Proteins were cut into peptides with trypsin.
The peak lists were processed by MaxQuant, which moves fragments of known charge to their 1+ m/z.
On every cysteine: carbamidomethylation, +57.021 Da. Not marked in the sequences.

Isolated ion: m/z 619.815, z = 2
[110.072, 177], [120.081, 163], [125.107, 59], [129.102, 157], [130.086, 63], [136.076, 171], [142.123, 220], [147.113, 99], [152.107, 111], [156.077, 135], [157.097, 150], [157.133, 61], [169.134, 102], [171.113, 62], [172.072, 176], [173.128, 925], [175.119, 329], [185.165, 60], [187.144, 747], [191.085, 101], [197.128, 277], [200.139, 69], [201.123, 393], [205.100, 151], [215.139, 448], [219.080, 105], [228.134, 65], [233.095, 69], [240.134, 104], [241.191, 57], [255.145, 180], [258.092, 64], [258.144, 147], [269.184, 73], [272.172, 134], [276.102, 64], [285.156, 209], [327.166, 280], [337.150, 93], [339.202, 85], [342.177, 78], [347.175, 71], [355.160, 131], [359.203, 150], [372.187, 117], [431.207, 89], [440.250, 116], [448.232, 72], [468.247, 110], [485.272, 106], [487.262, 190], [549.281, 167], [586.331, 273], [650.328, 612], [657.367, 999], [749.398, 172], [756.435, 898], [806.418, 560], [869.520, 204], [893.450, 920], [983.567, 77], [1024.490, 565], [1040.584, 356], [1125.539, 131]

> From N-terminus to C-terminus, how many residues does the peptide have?
11 residues long.

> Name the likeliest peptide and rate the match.
LTMSGVTTCLR (0.99)

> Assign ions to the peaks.
| m/z | ion |
|---|---|
| 175.119 | y1 |
| 187.144 | a2 |
| 197.128 | b2-H2O |
| 215.139 | b2 |
| 240.134 | internal GVT-H2O |
| 258.092 | internal MSG-H2O |
| 258.144 | internal GVT |
| 276.102 | internal MSG |
| 431.207 | y3-NH3 |
| 448.232 | y3 |
| 549.281 | y4 |
| 650.328 | y5 |
| 749.398 | y6 |
| 806.418 | y7 |
| 893.450 | y8 |
| 1024.490 | y9 |
| 1125.539 | y10 |

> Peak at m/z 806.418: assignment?
The ion y7 gives the peak at m/z 806.418; it corresponds to the last 7 residues (GVTTCLR), charge 1+.

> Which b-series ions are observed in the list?
b2.